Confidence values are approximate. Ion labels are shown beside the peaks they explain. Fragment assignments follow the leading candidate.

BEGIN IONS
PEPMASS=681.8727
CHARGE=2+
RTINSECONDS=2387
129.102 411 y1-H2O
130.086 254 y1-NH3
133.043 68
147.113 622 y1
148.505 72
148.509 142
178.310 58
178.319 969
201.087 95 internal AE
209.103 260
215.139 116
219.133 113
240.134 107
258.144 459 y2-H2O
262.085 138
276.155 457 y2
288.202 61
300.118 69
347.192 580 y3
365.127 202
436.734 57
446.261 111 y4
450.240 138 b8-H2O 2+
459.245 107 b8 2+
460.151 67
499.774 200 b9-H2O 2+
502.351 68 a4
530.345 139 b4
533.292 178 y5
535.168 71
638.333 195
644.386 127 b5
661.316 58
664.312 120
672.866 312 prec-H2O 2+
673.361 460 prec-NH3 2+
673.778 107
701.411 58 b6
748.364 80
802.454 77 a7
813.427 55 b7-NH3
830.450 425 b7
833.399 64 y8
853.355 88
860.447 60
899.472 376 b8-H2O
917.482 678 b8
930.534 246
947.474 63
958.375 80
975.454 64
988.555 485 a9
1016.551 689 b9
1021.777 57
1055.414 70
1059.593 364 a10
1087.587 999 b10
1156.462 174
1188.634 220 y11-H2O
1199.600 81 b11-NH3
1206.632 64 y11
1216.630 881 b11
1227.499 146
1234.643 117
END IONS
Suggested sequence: RLFINGESVAEK
Reliability: 99%
Close rivals: none found
Modified residues: none
Formula: C60H99N17O19
Error: +0.4 ppm
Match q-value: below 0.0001

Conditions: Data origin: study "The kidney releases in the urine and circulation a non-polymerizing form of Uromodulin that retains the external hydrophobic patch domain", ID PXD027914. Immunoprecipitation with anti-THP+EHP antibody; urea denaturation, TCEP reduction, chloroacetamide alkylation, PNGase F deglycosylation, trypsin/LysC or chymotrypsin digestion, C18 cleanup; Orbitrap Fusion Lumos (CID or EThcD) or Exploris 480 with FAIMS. Sample conditions: organism: Homo sapiens; method: Orbitrap Fusion Lumos, trypsin digest, EThcD. Protein cleavage by trypsin. Fragmentation type: HCD.